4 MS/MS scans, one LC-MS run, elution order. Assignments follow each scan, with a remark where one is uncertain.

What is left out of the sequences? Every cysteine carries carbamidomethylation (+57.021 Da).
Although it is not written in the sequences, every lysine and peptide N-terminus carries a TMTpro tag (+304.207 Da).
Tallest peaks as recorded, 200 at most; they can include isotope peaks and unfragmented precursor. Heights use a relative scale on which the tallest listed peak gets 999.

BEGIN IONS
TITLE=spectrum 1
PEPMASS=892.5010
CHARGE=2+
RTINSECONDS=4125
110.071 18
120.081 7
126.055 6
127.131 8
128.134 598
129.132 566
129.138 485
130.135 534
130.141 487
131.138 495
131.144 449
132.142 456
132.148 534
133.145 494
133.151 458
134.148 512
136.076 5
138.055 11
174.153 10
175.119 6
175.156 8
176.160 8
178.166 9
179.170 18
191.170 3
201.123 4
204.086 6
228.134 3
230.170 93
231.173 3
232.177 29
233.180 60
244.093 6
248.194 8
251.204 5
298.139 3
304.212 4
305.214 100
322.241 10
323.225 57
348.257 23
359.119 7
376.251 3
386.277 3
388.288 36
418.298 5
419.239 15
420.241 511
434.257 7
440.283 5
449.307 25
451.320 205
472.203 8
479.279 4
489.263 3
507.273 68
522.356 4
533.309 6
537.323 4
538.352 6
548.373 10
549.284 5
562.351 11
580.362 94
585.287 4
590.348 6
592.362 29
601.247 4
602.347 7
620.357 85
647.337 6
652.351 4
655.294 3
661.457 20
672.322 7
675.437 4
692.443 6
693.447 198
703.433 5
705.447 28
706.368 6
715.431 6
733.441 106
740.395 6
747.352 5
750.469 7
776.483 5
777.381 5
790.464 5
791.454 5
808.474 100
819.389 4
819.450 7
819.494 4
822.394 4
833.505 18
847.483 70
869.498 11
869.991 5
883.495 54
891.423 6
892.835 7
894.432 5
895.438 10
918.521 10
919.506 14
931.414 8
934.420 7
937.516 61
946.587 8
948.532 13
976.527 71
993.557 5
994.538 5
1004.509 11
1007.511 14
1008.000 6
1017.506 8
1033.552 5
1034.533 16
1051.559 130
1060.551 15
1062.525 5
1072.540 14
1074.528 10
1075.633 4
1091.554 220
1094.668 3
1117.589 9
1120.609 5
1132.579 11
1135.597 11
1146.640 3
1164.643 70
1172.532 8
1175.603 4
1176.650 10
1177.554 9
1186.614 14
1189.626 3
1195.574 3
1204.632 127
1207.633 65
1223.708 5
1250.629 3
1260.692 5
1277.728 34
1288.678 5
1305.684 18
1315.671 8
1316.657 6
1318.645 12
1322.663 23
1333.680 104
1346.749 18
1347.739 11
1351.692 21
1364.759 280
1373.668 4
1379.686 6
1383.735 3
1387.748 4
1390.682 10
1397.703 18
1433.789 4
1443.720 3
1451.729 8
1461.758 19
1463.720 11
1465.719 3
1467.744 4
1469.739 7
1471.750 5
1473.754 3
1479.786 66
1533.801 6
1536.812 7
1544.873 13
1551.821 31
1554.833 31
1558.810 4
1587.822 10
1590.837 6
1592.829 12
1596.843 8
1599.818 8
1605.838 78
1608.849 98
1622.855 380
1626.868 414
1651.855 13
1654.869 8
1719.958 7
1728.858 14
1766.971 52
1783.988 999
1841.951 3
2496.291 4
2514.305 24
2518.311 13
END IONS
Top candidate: N[Deamidated]SLLNEDLEK 0.99
Fragment annotation: 1783.988 parent, 128.134 tag reporter, 129.132 tag reporter, 130.135 tag reporter, 132.148 tag reporter, 134.148 tag reporter, 420.241 b1, 131.138 tag reporter, 133.145 tag reporter, 130.141 tag reporter, 129.138 tag reporter, 133.151 tag reporter, 132.142 tag reporter, 131.144 tag reporter, 1364.759 y9, 1091.554 b7, 451.320 y1, 693.447 y3, 1051.559 y6, 1204.632 b8, 733.441 b4, 1333.680 b9, 305.214 tag ion, 808.474 y4, 580.362 y2, 620.357 b3, 976.527 b6, 847.483 b5, 1164.643 y7, 507.273 b2, 937.516 y5, 883.495 parent-H2O^2+, 1277.728 y8, 592.362 a3, 705.447 a4, 1346.749 y9-H2O, 1305.684 a9, 1034.533 y6-NH3, 919.506 y5-H2O, 948.532 a6, 562.351 y2-H2O, 1074.528 b7-NH3, 1176.650 a8, 472.203 internal LNED, 1315.671 b9-H2O, 127.131 tag reporter, 602.347 b3-H2O, 359.119 internal NED, 1316.657 b9-NH3, 244.093 internal NE, 715.431 b4-H2O, 1260.692 y8-NH3, 791.454 y4-NH3, 790.464 y4-H2O, 1033.552 y6-H2O, 201.123 internal SL, 819.494 a5, 675.437 y3-H2O, 479.279 a2, 1146.640 y7-H2O, 228.134 internal LN, 489.263 b2-H2O

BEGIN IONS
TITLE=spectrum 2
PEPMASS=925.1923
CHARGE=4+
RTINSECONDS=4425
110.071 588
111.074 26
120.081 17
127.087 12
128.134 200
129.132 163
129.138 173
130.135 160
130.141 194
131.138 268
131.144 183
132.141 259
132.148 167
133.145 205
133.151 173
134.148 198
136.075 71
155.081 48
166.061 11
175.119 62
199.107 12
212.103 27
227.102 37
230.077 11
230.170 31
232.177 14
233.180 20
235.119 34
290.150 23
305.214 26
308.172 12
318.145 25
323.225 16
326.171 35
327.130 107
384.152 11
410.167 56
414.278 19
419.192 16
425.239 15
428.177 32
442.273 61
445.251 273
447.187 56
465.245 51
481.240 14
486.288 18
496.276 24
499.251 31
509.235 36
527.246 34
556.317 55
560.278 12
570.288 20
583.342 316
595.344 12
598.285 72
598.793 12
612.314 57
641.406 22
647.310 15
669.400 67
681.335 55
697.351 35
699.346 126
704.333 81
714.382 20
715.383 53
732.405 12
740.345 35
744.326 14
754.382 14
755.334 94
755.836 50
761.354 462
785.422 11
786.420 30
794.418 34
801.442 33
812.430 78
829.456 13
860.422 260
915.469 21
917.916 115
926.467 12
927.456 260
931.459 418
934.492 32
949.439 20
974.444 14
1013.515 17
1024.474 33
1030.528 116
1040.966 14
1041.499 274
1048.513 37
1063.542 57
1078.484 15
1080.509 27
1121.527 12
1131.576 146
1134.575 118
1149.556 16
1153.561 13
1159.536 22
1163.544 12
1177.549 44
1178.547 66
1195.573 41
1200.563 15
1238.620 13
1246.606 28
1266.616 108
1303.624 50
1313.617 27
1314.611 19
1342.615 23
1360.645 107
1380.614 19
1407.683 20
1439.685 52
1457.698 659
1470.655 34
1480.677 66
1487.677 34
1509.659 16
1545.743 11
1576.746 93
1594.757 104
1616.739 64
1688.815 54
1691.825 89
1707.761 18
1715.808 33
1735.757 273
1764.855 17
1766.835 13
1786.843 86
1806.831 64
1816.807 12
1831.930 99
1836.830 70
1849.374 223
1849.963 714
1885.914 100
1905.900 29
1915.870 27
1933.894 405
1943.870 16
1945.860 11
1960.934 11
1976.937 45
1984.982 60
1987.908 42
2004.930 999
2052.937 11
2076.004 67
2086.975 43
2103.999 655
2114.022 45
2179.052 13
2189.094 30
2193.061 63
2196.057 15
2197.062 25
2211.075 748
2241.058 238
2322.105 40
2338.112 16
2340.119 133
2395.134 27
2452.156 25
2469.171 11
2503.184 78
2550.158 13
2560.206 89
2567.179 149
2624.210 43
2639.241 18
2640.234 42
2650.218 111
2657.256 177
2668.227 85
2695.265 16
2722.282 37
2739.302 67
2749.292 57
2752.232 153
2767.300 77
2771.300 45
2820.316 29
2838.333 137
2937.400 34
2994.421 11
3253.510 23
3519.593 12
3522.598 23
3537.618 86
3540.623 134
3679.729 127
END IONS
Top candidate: CFSIDNPGYEPEVVAVHPGGDTVAVGGSDGNVR + a sodium ion in place of a proton (+21.982 Da) (site open) 0.90
Fragment annotation: 2004.930 b15, 2211.075 y23, 1457.698 y16, 2103.999 b16, 110.071 Imm-H, 761.354 y8, 931.459 y10, 1933.894 b14, 1041.499 b6, 445.251 y4, 1735.757 b12, 131.138 tag reporter, 860.422 y9, 927.456 b5, 132.141 tag reporter, 2241.058 b17, 1849.374 parent^2+, 133.145 tag reporter, 128.134 tag reporter, 134.148 tag reporter, 130.141 tag reporter, 131.144 tag reporter, 2657.256 y27, 129.138 tag reporter, 133.151 tag reporter, 132.148 tag reporter, 129.132 tag reporter, 130.135 tag reporter, 2567.179 b21, 1131.576 y12, 2838.333 b24, 2340.119 y24, 699.346 b3, 1030.528 y11, 2650.218 b22-H2O, 327.130 internal DNP, 1360.645 y15, 1594.757 y17, 1576.746 y17-H2O, 2560.206 y26, 2668.227 b22, 704.333 y7, 812.430 b4, 2503.184 y25, 2767.300 b23, 136.075 Imm-Y, 2739.302 a23, 2076.004 a16, 1178.547 b8-NH3, 2193.061 y23-H2O, 175.119 y1, 612.314 b2, 2749.292 b23-H2O, 447.187 internal PGYE, 681.335 b3-H2O, 1439.685 y16-H2O, 465.245 b1, 1303.624 y14, 155.081 internal PG, 1976.937 a15, 2114.022 y22, 2771.300 y28, 2086.975 b16-NH3, 1987.908 b15-NH3, 2640.234 y27-NH3, 1195.573 b8, 2322.105 y24-H2O, 227.102 internal EP, 1048.513 y22-H2O^2+, 1487.677 b10, 2937.400 b25, 527.246 internal PGGDTV, 794.418 b4-H2O, 235.119 internal HP, 1470.655 b10-NH3, 1024.474 b6-NH3, 428.177 internal PGGDT, 2820.316 b24-H2O, 1905.900 a14, 1246.606 y13, 212.103 internal NP, 2395.134 b19, 1915.870 b14-H2O, 111.074 Imm-H isotope, 305.214 tag ion, 318.145 internal PGY, 2452.156 b20, 3253.510 b29, 2639.241 y27-H2O, 1707.761 a12, 1764.855 y19, 120.081 Imm-F, 2338.112 b18, 647.310 y6, 744.326 y8-NH3, 2550.158 b21-NH3, 308.172 internal AVH, 1121.527 b7-NH3, 127.087 internal PG-CO, 199.107 internal EP-CO, 560.278 y5, 1816.807 b13-H2O, 230.077 internal DN, 384.152 internal DNPG, 2994.421 b26

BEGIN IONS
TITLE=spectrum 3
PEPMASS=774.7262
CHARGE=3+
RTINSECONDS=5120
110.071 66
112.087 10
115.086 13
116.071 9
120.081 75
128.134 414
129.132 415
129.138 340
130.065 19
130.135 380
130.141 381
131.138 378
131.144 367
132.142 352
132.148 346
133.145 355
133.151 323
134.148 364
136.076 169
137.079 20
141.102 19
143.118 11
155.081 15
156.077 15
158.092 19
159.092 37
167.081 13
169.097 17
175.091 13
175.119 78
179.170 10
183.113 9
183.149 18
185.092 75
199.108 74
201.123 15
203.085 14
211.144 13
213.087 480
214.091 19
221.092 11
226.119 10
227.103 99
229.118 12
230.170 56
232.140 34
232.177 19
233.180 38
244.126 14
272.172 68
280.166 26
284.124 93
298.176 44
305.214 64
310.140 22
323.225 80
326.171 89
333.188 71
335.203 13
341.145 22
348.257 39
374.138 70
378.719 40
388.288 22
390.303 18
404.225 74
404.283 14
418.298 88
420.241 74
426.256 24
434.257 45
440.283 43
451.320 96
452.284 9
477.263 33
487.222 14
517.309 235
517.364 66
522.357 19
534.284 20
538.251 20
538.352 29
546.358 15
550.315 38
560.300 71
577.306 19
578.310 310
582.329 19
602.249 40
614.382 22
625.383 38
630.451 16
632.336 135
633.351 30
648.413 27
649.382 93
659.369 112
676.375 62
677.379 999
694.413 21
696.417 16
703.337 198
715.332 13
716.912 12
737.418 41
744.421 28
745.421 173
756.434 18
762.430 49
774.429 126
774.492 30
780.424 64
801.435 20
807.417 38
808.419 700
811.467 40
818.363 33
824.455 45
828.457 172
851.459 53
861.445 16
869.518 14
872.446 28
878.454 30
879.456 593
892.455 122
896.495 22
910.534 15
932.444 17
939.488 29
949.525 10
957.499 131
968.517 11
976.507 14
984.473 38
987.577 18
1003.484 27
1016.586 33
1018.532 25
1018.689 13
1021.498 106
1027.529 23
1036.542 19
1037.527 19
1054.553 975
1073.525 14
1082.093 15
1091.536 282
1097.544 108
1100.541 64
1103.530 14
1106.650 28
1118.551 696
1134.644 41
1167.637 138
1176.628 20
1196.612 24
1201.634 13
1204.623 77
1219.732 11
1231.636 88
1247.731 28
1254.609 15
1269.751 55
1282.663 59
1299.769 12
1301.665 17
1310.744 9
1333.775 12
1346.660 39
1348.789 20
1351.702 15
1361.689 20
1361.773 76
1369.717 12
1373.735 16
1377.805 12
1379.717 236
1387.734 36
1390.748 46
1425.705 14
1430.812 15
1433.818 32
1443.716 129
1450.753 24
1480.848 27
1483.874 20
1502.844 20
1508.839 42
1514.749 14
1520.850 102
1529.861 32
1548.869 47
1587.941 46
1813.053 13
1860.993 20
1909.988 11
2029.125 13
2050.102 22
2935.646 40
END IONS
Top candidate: N[Deamidated]GTVMAPDLPEM[Oxidation]LDLAGTR 0.99
Fragment annotation: 677.379 b4, 1054.553 y10-CH4SO, 808.419 b5, 1118.551 y10, 879.456 b6, 213.087 internal PD, 129.132 tag reporter, 128.134 tag reporter, 130.141 tag reporter, 130.135 tag reporter, 131.138 tag reporter, 131.144 tag reporter, 134.148 tag reporter, 133.145 tag reporter, 132.142 tag reporter, 132.148 tag reporter, 129.138 tag reporter, 133.151 tag reporter, 578.310 b3, 1091.536 b8, 1379.717 y13-CH4SO, 517.309 y5, 745.421 y7, 828.457 y8-CH4SO, 1167.637 y11-CH4SO, 632.336 y6, 957.499 y9-CH4SO, 1443.716 y13, 892.455 y8, 659.369 b4-H2O, 1021.498 y9, 227.103 internal PE, 284.124 internal APD, 649.382 a4, 326.171 internal PDL, 1231.636 y11, 175.119 y1, 1204.623 b9, 185.092 internal PD-CO, 420.241 b1, 404.225 y4, 199.108 internal PE-CO, 560.300 b3-H2O, 333.188 y3, 374.138 internal PEM[Oxidation], 780.424 a5, 305.214 tag ion, 1100.541 y10-H2O, 1282.663 y12-CH4SO, 851.459 a6, 602.249 internal PEM[Oxidation]LD, 1346.660 y12, 550.315 a3, 477.263 b2, 1003.484 y9-H2O, 1450.753 y14-CH4SO, 1176.628 a9, 158.092 y1-NH3, 214.091 internal PD isotope, 141.102 internal AP-CO, 183.149 internal LP-CO, 169.097 internal AP, 1301.665 b10, 861.445 b6-H2O, 201.123 internal TV, 976.507 b7, 203.085 internal MA, 1514.749 y14, 1073.525 b8-H2O, 487.222 internal LPEM[Oxidation], 1425.705 y13-H2O, 715.332 internal PEM[Oxidation]LDL, 175.091 internal MA-CO, 211.144 internal LP, 229.118 internal DL, 112.087 Imm-R-NH3, 183.113 internal TV-H2O

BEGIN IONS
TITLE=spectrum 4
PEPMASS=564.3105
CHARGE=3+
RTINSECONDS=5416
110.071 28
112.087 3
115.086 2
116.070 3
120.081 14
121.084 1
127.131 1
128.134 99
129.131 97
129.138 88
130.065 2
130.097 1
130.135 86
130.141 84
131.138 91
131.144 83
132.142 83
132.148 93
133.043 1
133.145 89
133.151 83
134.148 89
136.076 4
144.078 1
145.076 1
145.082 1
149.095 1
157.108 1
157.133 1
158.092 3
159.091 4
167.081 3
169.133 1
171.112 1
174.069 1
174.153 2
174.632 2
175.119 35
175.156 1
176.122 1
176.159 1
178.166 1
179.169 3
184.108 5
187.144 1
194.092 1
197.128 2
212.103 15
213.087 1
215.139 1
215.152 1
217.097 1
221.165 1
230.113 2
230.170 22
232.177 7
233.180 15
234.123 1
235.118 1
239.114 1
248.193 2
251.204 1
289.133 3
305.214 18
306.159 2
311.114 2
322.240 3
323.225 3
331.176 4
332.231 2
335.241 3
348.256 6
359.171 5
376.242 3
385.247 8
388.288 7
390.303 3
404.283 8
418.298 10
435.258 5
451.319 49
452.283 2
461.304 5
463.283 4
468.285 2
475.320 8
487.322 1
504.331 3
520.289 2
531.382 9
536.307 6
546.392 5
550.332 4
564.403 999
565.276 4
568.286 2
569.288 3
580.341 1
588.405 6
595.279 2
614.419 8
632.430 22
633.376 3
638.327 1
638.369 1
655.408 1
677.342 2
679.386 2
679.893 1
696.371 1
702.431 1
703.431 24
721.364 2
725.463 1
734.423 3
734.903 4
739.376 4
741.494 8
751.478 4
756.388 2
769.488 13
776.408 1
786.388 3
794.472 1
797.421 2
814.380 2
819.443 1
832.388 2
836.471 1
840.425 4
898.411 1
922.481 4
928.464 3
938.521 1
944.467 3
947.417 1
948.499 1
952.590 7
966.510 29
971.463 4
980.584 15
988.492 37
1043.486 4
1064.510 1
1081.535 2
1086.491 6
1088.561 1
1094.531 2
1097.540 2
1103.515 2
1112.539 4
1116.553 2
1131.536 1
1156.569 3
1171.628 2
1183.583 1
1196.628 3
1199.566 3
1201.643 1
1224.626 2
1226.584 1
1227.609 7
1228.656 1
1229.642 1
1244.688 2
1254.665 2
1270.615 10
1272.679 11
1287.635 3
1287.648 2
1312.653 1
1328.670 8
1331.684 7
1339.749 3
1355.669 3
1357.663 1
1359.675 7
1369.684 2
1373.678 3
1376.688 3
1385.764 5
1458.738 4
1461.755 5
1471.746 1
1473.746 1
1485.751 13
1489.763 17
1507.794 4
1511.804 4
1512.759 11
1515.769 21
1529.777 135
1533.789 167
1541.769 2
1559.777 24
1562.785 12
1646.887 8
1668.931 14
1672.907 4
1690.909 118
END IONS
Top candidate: VALDMTTLTIMR + a sodium ion in place of a proton (+21.982 Da) (site open) 0.40
Fragment annotation: 1690.909 parent, 128.134 tag reporter, 129.131 tag reporter, 132.148 tag reporter, 131.138 tag reporter, 133.145 tag reporter, 134.148 tag reporter, 129.138 tag reporter, 130.135 tag reporter, 130.141 tag reporter, 131.144 tag reporter, 132.142 tag reporter, 133.151 tag reporter, 175.119 y1, 966.510 y8, 305.214 tag ion, 1272.679 b9, 1270.615 y11-NH3, 475.320 b2, 404.283 b1, 1086.491 y9-NH3, 588.405 b3, 1385.764 b10, 158.092 y1-NH3, 734.423 y6, 112.087 Imm-R-NH3, 633.376 y5, 1199.566 y10-NH3, 289.133 y2-NH3, 1287.635 y11, 1244.688 a9, 1171.628 b8, 1254.665 b9-H2O, 306.159 y2, 1103.515 y9, 520.289 y4, 176.122 y1 isotope, 157.108 y1-H2O, 948.499 y8-H2O, 127.131 tag reporter

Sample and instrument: Source species: Rattus norvegicus. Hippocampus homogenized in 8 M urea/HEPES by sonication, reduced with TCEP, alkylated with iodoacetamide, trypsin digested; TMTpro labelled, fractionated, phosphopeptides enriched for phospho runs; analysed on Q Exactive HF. Sample details: material: hippocampus; time: aged (70 weeks old at start); tmt mix: ethanol gavage and water gavage rats; fraction: 16. Enzyme: trypsin. Acquisition instrument: Q Exactive HF.